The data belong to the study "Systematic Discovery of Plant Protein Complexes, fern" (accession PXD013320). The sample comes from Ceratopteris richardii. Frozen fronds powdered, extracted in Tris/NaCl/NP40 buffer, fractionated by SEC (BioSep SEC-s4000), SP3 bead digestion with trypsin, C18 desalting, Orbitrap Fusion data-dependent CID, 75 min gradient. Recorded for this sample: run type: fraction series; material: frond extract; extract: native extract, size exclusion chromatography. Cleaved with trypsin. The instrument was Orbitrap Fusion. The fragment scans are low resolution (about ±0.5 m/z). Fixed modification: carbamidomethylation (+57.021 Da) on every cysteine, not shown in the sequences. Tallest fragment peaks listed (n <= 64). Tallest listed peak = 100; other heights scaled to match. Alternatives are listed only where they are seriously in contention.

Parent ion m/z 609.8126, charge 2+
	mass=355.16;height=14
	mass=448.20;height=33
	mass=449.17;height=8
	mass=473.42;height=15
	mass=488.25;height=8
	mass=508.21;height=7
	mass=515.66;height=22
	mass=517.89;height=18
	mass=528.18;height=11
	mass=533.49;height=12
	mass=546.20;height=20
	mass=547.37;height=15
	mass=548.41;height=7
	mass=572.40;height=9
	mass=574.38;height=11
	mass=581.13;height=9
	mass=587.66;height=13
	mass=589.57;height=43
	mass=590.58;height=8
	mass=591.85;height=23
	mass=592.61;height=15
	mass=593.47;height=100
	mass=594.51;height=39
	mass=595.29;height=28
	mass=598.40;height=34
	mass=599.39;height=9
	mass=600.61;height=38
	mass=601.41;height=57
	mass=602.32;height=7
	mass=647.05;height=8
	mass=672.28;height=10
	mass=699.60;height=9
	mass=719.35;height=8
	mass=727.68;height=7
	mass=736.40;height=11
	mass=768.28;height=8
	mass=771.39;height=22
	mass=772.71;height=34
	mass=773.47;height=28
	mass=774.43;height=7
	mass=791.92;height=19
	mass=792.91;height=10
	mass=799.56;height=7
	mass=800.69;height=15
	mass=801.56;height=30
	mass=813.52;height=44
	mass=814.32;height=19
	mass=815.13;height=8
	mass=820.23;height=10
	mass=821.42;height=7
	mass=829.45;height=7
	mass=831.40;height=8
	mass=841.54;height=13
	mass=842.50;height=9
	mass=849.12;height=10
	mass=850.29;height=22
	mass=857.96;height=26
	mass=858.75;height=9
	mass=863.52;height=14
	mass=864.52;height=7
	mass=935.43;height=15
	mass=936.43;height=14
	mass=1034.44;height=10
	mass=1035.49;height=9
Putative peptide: ALVDCLVGTDR, probability 0.99
Mods: only the fixed ones | Chemical formula: C50H87N15O18S | Monoisotopic mass: 1217.6074 Da | Explained intensity: 15% | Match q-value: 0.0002 | Source protein: Plastid lipid-associated protein/fibrillin conserved domain-containing protein (KP509_17G059600, A0A8T2SWK8) | Location: 98-108 | Taxon: Ceratopteris richardii | Residues whose order the peaks leave open: C5-L6, G8-R11
Fragment assignments: 448.20: y4, 449.17: y4 M+1, 517.89: y9++, 574.38: y10++, 600.61: precursor-H2O++, 672.28: b6, 771.39: b7, 820.23: y7, 935.43: y8, 1034.44: y9